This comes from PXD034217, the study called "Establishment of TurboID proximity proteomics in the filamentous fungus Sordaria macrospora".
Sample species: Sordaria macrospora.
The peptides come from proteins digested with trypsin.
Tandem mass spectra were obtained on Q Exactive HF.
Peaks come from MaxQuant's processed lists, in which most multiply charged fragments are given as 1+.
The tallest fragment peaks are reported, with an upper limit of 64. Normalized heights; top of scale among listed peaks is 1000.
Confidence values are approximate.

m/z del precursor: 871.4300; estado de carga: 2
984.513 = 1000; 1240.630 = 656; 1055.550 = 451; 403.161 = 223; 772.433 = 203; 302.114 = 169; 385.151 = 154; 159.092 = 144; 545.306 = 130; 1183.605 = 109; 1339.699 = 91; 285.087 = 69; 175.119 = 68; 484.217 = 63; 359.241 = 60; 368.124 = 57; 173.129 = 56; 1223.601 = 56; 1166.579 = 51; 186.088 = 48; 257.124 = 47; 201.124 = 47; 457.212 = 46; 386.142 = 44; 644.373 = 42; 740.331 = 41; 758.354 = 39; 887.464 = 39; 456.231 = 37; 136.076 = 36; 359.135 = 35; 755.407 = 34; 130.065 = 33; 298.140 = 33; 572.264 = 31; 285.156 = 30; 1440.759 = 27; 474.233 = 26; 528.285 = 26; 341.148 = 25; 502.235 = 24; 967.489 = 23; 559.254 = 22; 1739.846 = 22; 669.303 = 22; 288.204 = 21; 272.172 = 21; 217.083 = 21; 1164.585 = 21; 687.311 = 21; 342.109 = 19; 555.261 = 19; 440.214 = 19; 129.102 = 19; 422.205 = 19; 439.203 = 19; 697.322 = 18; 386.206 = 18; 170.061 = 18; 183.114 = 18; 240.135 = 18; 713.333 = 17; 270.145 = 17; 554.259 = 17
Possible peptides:
1) WDTVGQAPDQVGEALR (0.99)
Chemical formula: C75H116N22O26
Calculated mass: 1740.8431 Da
Bonds covered: 13 of 15
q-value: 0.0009
Protein match: G domain-containing protein (SMACR_05289, A0A8S8ZJY5)
Residues: 91-106
Species: Sordaria macrospora
Precursor neutral mass: 1740.845 Da
Fragment ions: y1 175.119; y2 288.204; y3 359.241; y5 545.306; y6 644.373; y7 772.433; y8 887.464; y9 984.513; y10 1055.550; y11 1183.605; y12 1240.630; y13 1339.699; y14 1440.759; b2 302.114; b3 403.161; b4 502.235; b5 559.254; b6 687.311; b7 758.354; y7-NH3 755.407; y9-NH3 967.489; y11-NH3 1166.579; y12-NH3 1223.601; b3-H2O 385.151; b4-H2O 484.217; b6-H2O 669.303; b7-H2O 740.331; a4 474.233; internal TV-CO 173.129; internal TV-H2O 183.114; internal GQ 186.088; internal TV 201.124; internal DT 217.083; internal GQA 257.124; internal VGQ 285.156; internal PDQ 341.148; internal TVGQ 386.206; internal PDQV 440.214; W immonium 159.092